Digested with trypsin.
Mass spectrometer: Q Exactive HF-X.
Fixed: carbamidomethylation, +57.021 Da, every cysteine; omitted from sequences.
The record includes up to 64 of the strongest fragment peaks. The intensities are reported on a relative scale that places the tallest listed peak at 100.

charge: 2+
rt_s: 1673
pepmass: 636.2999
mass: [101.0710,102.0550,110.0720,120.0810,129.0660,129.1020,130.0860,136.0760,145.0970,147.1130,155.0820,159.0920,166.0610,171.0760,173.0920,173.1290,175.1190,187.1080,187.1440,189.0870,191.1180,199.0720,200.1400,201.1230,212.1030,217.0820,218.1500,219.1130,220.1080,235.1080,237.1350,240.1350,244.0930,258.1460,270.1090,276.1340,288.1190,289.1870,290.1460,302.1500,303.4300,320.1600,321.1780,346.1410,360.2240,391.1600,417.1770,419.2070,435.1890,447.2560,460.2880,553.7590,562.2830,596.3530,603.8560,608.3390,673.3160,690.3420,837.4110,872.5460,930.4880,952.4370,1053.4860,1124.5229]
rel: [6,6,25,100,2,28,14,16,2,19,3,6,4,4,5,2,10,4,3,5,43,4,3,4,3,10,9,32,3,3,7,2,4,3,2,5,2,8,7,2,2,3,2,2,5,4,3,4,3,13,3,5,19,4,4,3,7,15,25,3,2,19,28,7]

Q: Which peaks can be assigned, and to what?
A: 147.11 y1 +K, 218.15 y2 +A, 289.19 y3 +A, 360.22 y4 +A, 447.26 y5 +S, 562.28 y6 +D, 690.34 y7 +Q, 837.41 y8 +F, 419.21 y8++, 952.44 y9 +D, 1053.49 y10 +T, 1124.52 y11 +A, 219.11 b2 +FA, 320.16 b3 +T, 435.19 b4 +D, 129.10 y1-H2O, 130.09 y1-NH3, 200.14 y2-H2O, 201.12 y2-NH3, 673.32 y7-NH3, 553.76 y11-H2O++, 302.15 b3-H2O, 417.18 b4-H2O, 191.12 a2, 145.10 int AT-CO, 155.08 int AT-H2O, 173.09 int AT, 189.09 int TD-CO, 199.07 int TD-H2O, 217.08 int TD, 244.09 int QD, 270.11 int ATD-H2O, 276.13 int FQ, 288.12 int ATD, 391.16 int DFQ, 101.07 imm Q, 120.08 imm F

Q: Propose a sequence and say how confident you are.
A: FATDFQDSAAAK, probability 99%